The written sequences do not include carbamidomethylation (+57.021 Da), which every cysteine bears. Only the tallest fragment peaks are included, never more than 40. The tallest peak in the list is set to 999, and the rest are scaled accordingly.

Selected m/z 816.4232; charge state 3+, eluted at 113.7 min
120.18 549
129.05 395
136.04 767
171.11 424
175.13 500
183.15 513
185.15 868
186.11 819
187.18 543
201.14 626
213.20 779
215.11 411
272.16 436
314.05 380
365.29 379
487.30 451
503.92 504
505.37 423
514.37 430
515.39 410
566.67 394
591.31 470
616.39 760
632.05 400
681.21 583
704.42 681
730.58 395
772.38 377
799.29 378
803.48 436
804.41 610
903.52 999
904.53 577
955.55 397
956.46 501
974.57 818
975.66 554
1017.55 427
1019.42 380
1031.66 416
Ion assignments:
y1 +R	175.13
y5	616.39
y8 +SSL	903.52
y9 +A	974.57
b5	514.37
b10	1019.42
b11(2+) +I	566.67
b13(2+) +EV	681.21
y8 isotope	904.53
y9 isotope	975.66
Putative IDs:
* NVNADM[Oxidation]ATGEIEVLASSLTIINR	0.90
PTMs: oxidation on M6 | Elemental formula: C102H175N29O38S | Mass error: +4.3 ppm | Intensity explained: 28% | Cleavages seen: 8 of 22 | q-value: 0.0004

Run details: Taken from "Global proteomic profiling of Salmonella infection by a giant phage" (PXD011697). Sample source (organism): Salmonella phage SPN3US. Sample conditions: material: cells; medium: M9CA medium with glucose. Digested with trypsin. The instrument used was Orbitrap Fusion Lumos. Fragment masses are of low resolution, good to about 0.5 m/z.